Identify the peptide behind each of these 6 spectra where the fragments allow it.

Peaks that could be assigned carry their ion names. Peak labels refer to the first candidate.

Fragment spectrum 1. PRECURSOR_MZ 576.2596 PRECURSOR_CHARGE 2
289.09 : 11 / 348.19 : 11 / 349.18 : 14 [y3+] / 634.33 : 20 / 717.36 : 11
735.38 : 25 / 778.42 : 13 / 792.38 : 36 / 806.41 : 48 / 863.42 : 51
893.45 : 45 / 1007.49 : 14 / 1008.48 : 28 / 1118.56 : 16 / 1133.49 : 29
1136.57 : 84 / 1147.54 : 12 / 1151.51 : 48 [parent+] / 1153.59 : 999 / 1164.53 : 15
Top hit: M[Oxidation]AGGNNELSSR
Confidence: 60%
Other contenders: other, probability 40%
Observed mass: 1150.505 Da

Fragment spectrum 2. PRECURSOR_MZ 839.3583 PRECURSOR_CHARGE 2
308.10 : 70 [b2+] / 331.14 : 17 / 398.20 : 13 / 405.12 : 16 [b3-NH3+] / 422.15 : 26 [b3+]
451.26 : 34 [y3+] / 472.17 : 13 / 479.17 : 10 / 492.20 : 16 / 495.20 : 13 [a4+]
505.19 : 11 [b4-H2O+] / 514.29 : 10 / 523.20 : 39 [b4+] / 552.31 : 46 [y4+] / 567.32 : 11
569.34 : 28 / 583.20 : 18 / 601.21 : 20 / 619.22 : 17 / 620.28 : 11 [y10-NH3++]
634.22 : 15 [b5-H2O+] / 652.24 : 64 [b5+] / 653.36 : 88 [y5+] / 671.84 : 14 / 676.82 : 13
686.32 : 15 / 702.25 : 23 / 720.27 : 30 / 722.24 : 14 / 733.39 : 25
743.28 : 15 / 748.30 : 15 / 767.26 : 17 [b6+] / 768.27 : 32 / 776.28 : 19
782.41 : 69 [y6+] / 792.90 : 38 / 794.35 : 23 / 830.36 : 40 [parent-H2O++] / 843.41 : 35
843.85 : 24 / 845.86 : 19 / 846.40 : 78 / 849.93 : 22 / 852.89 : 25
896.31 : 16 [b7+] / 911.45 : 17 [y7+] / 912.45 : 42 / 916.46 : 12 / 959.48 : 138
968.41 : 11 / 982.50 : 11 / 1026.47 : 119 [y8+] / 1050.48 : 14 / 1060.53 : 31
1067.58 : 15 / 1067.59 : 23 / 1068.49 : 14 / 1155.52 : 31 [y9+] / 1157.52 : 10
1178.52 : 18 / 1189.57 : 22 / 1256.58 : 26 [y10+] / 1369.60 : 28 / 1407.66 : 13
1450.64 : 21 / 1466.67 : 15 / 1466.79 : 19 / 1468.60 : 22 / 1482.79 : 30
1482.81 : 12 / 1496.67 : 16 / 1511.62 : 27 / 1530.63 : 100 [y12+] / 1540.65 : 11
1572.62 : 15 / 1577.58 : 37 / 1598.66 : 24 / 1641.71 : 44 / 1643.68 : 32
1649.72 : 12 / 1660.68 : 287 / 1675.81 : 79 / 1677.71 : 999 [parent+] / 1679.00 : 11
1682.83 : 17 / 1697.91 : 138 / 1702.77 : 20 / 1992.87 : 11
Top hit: FC[Carbamidomethyl]NTEDEETTYLR
Confidence: 99%
Other contenders: none
Calculated mass: 1676.6988 Da
Protein: STING ER exit protein (Steep1, Q8VDP2)
Observed mass: 1676.702 Da

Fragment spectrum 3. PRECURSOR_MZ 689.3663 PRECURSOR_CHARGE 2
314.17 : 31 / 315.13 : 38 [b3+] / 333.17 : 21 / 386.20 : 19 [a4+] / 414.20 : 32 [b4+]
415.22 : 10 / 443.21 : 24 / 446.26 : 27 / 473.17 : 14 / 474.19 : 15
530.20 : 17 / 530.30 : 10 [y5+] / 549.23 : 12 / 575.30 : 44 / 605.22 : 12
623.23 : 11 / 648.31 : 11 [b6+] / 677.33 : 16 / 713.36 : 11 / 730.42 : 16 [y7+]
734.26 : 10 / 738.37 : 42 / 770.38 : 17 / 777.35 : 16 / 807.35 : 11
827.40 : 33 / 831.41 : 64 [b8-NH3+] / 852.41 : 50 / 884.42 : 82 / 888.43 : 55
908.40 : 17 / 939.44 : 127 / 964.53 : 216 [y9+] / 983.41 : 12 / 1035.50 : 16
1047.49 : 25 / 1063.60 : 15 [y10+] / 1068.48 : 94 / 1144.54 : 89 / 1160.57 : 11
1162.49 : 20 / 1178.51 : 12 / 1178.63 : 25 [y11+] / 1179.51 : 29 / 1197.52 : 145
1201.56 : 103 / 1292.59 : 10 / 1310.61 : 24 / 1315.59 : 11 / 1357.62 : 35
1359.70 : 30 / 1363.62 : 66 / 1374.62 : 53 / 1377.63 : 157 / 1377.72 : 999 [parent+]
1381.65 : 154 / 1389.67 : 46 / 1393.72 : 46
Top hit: AQDVPHSLLQGGR
Confidence: 90%
Other contenders: none
Calculated mass: 1376.7161 Da
Protein: Nestin (Nes, Q6P5H2)
Observed mass: 1376.718 Da

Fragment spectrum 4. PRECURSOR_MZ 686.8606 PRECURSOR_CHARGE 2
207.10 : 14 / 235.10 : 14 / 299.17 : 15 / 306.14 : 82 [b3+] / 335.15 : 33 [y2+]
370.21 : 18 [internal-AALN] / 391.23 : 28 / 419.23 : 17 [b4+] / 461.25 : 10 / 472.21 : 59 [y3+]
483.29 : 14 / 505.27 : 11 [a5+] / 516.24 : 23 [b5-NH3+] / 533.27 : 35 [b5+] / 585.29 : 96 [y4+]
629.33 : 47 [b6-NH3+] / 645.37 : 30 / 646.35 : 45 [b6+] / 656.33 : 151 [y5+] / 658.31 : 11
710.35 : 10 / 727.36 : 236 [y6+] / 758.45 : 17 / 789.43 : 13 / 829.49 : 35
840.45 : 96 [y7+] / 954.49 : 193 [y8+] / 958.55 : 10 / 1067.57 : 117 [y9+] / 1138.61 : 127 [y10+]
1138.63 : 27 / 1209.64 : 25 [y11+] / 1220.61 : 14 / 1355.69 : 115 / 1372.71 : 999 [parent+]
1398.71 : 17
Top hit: YAALNLAALHC[Carbamidomethyl]R
Confidence: 99%
Other contenders: none
Calculated mass: 1371.7081 Da
Protein: Anaphase-promoting complex subunit 5 (Anapc5, Q8BTZ4)
Observed mass: 1371.707 Da

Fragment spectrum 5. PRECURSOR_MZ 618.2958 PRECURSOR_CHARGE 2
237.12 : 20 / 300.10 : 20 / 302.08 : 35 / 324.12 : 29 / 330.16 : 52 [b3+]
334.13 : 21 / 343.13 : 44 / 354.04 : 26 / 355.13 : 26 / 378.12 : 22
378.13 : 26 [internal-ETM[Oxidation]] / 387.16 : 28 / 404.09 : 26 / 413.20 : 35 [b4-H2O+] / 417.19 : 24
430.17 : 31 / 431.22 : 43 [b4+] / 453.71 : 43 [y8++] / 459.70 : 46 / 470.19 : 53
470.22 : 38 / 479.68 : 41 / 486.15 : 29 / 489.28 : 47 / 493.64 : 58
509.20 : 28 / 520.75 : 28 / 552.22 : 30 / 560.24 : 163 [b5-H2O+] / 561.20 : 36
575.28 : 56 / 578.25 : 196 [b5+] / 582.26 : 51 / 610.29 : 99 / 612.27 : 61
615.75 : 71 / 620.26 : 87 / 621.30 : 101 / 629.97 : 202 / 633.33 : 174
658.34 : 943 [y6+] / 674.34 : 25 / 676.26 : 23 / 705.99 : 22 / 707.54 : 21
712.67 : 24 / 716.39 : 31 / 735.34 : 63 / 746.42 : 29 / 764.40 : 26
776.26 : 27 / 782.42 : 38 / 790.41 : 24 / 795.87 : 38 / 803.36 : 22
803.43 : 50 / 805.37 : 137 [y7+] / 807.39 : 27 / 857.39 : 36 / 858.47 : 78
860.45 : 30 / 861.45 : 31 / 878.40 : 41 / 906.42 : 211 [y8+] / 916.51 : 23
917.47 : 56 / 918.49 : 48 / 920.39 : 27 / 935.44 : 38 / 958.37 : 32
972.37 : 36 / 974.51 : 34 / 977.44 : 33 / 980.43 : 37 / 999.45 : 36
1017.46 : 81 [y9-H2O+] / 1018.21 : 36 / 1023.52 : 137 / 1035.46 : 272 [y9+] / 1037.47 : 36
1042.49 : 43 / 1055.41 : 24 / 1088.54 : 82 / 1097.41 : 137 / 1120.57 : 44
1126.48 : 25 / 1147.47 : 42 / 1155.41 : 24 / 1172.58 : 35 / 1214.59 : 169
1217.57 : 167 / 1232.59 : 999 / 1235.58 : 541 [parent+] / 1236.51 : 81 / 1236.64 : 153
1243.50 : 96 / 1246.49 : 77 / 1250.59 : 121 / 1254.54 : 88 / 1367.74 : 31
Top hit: SLETM[Oxidation]PPETSK
Confidence: 90%
Other contenders: none
Calculated mass: 1234.5751 Da
Protein: Protein SON (Son, Q9QX47)
Observed mass: 1234.577 Da

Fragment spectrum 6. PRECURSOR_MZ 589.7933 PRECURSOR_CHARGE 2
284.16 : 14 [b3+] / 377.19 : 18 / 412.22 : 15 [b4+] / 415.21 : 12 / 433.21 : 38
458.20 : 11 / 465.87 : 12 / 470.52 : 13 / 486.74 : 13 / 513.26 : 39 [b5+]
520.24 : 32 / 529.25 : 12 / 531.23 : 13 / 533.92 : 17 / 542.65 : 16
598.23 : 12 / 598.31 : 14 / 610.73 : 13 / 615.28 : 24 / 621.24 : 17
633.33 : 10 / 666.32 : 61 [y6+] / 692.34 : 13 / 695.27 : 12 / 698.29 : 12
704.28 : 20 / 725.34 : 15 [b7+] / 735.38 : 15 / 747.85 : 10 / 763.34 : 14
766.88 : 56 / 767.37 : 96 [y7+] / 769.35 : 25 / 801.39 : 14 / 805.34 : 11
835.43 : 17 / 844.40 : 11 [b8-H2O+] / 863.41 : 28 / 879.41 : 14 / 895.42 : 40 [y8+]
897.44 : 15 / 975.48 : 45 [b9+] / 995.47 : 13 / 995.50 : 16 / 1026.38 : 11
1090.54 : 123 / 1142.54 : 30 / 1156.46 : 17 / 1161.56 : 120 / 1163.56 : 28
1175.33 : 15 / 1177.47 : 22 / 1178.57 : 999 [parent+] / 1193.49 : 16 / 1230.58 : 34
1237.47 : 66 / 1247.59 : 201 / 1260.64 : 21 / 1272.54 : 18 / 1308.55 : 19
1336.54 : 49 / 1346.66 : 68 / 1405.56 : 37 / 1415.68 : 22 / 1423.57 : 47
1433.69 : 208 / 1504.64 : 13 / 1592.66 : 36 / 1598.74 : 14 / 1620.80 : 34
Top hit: SPVQTPDHINA
Confidence: 90%
Other contenders: none
Calculated mass: 1177.5728 Da
Protein: Centrosomal protein of 135 kDa (Cep135, Q6P5D4)
Observed mass: 1177.572 Da

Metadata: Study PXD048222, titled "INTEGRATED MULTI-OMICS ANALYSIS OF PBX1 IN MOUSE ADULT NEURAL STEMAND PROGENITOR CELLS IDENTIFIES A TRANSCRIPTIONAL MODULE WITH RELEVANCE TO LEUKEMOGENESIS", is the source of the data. Organism: Mus musculus. The peptides result from digestion with trypsin. Analysis was carried out on timsTOF Pro 2. Note that fragments of known charge are reported as if singly charged.